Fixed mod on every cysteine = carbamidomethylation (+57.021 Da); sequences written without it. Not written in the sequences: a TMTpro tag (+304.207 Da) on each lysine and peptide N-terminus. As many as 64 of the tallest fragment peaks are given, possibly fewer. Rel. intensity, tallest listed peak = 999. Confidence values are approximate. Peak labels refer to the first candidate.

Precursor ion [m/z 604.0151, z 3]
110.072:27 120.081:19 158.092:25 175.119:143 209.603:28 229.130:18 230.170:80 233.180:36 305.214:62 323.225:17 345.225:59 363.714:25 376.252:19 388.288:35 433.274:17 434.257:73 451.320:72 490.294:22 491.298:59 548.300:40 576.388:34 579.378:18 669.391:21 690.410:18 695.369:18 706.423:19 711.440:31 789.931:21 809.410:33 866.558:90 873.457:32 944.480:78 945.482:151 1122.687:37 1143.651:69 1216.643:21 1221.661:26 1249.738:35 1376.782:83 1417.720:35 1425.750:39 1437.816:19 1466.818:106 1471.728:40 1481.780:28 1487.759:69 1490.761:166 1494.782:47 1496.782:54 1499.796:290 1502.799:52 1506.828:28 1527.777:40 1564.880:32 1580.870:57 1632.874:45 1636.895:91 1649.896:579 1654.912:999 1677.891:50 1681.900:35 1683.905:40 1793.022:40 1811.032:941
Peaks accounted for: 175.119 [y1 +R]; 345.225 [y3 +VA]; 944.480 [y9]; 1376.782 [y10 +K]; 434.257 [b1 +E]; 866.558 [b2 +K]; 1249.738 [b6]; 1564.880 [b9 +SEV]; 158.092 [y1-NH3]; 229.130 [y2-NH3]; 305.214 [tag ion]
Best candidate: EKPGTQSEVAR
Match probability: 90%
Chemical formula: C65[13C]14H134N18[15N]4O25
Calculated monoisotopic mass: 1809.0242 Da
Mass error: -0.4 ppm
Explained intensity: 12%
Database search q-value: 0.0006
Residues the ladder does not order: P3-Q6, S7-E8

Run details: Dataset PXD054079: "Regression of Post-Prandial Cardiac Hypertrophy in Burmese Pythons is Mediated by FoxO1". Taxonomy: Python bivittatus. Conditions of this sample: material: heart ventricle tissue; mixed: pooled feeding timepoints (TMT multiplex). Cleaved with trypsin. Source instrument: Q Exactive HF-X. These are deconvoluted peaks, so an ion of higher charge, the precursor included, can appear at its 1+ m/z.